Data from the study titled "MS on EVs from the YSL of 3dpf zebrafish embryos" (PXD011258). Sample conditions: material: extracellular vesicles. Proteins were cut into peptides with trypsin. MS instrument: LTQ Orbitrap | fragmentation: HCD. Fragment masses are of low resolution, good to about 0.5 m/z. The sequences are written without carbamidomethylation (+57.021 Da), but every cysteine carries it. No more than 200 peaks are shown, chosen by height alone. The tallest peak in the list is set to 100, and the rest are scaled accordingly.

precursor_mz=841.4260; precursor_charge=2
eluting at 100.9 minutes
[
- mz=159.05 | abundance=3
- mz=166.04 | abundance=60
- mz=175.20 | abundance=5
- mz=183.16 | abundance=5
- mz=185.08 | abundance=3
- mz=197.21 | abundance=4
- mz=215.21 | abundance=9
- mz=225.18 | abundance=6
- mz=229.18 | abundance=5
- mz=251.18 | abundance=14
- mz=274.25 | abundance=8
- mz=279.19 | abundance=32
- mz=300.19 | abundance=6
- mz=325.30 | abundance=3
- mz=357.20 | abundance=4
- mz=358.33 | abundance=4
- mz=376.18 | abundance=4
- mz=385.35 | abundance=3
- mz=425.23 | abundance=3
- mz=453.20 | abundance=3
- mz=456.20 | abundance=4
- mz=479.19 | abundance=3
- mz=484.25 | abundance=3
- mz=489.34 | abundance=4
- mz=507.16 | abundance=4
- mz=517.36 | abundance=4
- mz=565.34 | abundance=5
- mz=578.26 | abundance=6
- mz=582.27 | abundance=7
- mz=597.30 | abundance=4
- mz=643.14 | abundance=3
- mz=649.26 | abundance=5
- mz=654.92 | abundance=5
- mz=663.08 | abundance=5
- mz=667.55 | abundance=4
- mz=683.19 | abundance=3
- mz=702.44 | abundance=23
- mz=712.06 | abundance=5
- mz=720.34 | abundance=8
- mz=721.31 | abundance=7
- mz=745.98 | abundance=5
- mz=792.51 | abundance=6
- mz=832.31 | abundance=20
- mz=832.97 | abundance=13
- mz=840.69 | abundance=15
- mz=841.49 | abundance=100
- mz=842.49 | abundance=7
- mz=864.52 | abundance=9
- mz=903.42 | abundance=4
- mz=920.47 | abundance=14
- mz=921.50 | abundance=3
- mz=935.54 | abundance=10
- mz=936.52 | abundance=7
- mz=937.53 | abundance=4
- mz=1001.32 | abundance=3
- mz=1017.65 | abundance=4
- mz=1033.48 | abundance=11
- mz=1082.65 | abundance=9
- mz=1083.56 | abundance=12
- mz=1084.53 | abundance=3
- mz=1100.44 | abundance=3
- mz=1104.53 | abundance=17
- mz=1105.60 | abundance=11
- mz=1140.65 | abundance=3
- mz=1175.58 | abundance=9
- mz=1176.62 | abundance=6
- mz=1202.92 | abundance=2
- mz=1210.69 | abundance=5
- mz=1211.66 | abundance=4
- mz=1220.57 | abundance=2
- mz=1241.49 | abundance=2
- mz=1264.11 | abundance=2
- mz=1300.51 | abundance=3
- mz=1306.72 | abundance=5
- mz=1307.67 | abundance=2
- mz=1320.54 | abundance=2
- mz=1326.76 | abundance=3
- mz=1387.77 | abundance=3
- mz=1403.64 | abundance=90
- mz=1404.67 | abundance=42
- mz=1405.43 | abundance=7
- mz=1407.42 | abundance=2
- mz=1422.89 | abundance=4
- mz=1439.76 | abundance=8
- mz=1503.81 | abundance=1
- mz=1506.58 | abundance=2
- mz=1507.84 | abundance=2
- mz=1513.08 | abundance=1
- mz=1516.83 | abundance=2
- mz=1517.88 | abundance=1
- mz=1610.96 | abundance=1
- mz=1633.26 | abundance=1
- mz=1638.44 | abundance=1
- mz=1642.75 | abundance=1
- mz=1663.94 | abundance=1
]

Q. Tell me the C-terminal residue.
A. Residue: arginine (R).

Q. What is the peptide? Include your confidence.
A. {"[Formyl]-HIPMAALQAGFNVER": "85%", "anything else": "15%"}

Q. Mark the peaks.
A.
| m/z | ion |
|---|---|
| 175.20 | y(1) |
| 721.31 | y(6) |
| 920.47 | y(8) |
| 1033.48 | y(9) |
| 1104.53 | y(10) |
| 1175.58 | y(11) |
| 1306.72 | y(12) |
| 1403.64 | y(13) |
| 702.44 | y(13)^2+ |
| 166.04 | b(1) |
| 279.19 | b(2) |
| 376.18 | b(3) |
| 507.16 | b(4) |
| 578.26 | b(5) |
| 649.26 | b(6) |
| 1507.84 | b(14) |
| 903.42 | y(8)-17 |
| 251.18 | a(2) |
| 479.19 | a(4) |
| 832.31 | precursor-18^2+ |
| 921.50 | y(8) M+1 |
| 1105.60 | y(10) M+1 |
| 1176.62 | y(11) M+1 |
| 1307.67 | y(12) M+1 |
| 1404.67 | y(13) M+1 |

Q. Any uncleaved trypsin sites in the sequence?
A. Count: 0.

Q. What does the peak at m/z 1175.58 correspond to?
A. m/z 1175.58, ion y(11), the last 11 residues (AALQAGFNVER), charge 1+.